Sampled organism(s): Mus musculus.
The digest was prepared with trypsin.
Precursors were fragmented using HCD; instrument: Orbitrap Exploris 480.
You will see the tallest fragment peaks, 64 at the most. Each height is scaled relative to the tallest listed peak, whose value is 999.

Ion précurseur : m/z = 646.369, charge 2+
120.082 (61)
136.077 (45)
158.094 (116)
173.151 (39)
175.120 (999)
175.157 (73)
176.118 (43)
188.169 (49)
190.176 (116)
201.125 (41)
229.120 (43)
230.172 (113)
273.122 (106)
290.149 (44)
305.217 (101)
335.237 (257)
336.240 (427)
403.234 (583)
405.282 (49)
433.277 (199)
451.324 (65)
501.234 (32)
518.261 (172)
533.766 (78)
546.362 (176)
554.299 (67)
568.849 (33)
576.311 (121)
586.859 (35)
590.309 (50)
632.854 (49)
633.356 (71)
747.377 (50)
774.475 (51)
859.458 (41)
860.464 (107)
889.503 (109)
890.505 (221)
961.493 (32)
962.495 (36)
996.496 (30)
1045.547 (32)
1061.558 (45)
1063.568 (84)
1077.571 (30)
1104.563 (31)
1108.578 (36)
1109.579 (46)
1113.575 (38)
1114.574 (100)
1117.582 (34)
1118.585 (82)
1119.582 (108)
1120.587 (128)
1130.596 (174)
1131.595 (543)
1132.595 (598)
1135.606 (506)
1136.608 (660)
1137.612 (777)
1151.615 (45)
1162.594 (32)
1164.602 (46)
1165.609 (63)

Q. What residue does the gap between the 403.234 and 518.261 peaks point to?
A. Observed 115.027, residue mass 115.027, matched to aspartate (D).

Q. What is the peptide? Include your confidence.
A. [TMTpro]-QLVEDLDR
How sure: 0.99

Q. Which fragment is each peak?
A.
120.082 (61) [n/a]
136.077 (45) [n/a]
158.094 (116) [y1-NH3]
173.151 (39) [n/a]
175.120 (999) [y1]
175.157 (73) [n/a]
176.118 (43) [n/a]
188.169 (49) [n/a]
190.176 (116) [n/a]
201.125 (41) [n/a]
229.120 (43) [n/a]
230.172 (113) [n/a]
273.122 (106) [y2-NH3]
290.149 (44) [y2]
305.217 (101) [intact tag]
335.237 (257) [n/a]
336.240 (427) [n/a]
403.234 (583) [y3]
405.282 (49) [a1]
433.277 (199) [b1]
451.324 (65) [n/a]
501.234 (32) [y4-NH3]
518.261 (172) [y4]
533.766 (78) [n/a]
546.362 (176) [b2]
554.299 (67) [n/a]
568.849 (33) [n/a]
576.311 (121) [n/a]
586.859 (35) [n/a]
590.309 (50) [n/a]
632.854 (49) [n/a]
633.356 (71) [n/a]
747.377 (50) [n/a]
774.475 (51) [b4]
859.458 (41) [y7]
860.464 (107) [n/a]
889.503 (109) [b5]
890.505 (221) [n/a]
961.493 (32) [n/a]
962.495 (36) [n/a]
996.496 (30) [n/a]
1045.547 (32) [n/a]
1061.558 (45) [n/a]
1063.568 (84) [n/a]
1077.571 (30) [n/a]
1104.563 (31) [n/a]
1108.578 (36) [n/a]
1109.579 (46) [n/a]
1113.575 (38) [n/a]
1114.574 (100) [n/a]
1117.582 (34) [n/a]
1118.585 (82) [n/a]
1119.582 (108) [n/a]
1120.587 (128) [n/a]
1130.596 (174) [n/a]
1131.595 (543) [n/a]
1132.595 (598) [n/a]
1135.606 (506) [n/a]
1136.608 (660) [n/a]
1137.612 (777) [n/a]
1151.615 (45) [n/a]
1162.594 (32) [n/a]
1164.602 (46) [n/a]
1165.609 (63) [n/a]

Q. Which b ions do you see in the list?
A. b1, b2, b4 and b5.